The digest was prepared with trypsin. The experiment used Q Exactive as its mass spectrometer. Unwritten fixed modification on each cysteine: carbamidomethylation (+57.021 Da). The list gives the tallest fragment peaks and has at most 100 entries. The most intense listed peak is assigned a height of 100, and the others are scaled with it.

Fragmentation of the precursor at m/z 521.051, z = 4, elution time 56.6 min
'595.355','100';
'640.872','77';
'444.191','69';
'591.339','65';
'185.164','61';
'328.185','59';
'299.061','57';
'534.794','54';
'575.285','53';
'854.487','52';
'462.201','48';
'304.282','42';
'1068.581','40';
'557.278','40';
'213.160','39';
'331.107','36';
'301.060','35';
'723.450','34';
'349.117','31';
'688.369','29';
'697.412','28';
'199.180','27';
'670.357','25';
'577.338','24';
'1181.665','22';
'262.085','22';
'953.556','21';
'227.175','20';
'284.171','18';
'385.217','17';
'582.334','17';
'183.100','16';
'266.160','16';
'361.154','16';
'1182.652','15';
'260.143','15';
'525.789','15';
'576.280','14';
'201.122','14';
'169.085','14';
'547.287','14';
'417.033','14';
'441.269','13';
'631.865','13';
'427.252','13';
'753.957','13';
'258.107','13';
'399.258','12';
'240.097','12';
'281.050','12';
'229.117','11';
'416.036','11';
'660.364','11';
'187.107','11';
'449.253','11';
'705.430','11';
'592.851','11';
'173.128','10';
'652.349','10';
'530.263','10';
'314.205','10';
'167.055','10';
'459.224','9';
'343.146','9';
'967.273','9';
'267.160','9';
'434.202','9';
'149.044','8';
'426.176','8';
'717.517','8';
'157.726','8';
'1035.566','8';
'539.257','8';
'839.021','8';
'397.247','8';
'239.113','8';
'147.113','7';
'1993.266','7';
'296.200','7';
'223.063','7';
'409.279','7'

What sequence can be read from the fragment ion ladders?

Neutral precursor mass: 2080.175 Da, from m/z 521.051 at charge 4+.

The y series is read from the C-terminus and starts from water plus a proton (19.018):
y1 147.113: +128.095 = K
y2 284.171: +137.058 = H
y3 385.217: +101.046 = T
y5 595.355: +210.138 = a gap, perhaps L/I + P
y6 723.450: +128.095 = K
y7 854.487: +131.037 = M
y8 953.556: +99.069 = V
y9 1068.581: +115.025 = D
y10 1181.665: +113.084 = L/I
What is left from the last y ion to MH+: 899.52 = a gap, not read here

b series | from N-terminus | start H+ (1.007):
b2 262.085: +261.078 = a gap, perhaps C(+57.02) + T, or M(+15.99) + N
b3 349.117: +87.032 = S
b4 462.201: +113.084 = L/I
b5 575.285: +113.084 = L/I
b6 688.369: +113.084 = L/I

From b 688.369, y 1181.665 and the neutral mass: 212.16 = a gap, perhaps L/I + V

What the steps support is {261.078}SLLL{212.16}LDVMK{210.138}THK; they leave the rest open. I and L are not distinguished.

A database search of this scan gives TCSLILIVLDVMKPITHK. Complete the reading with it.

The gap of 261.078 is TC[+57.0215], calculated 261.078.
The gap of 212.16 is IV, calculated 212.152.
The gap of 210.138 is PI, calculated 210.137.
The whole peptide comes to 2080.179 Da, against 2080.175 measured.

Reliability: 0.99
Annotation: y1 at 147.11 | internal SL-CO at 173.13 | internal IV-CO at 185.16 | internal LI-CO at 199.18 | internal SL at 201.12 | internal IV at 213.16 | internal LI at 227.18 | internal LD at 229.12 | internal TH at 239.11 | internal MK at 260.14 | b2 at 262.09 | y2-H2O at 266.16 | y2 at 284.17 | internal SLI at 314.21 | internal VLD at 328.19 | b3-H2O at 331.11 | internal CSL-H2O at 343.15 | b3 at 349.12 | internal CSL at 361.15 | y3 at 385.22 | internal VLDV at 427.25 | internal IVLD at 441.27 | b4-H2O at 444.19 | internal PITH at 449.25 | internal LDVM at 459.22 | b4 at 462.20 | y9-H2O(2+) at 525.79 | y9(2+) at 534.79 | a5 at 547.29 | b5-H2O at 557.28 | b5 at 575.29 | y10-H2O(2+) at 582.33 | y10(2+) at 591.34 | y5 at 595.36 | y11-H2O(2+) at 631.87 | y11(2+) at 640.87 | b6-H2O at 670.36 | b6 at 688.37 | y12(2+) at 697.41 | y6 at 723.45 | y13(2+) at 753.96 | y7 at 854.49 | y8 at 953.56 | y9 at 1068.58 | y10 at 1181.67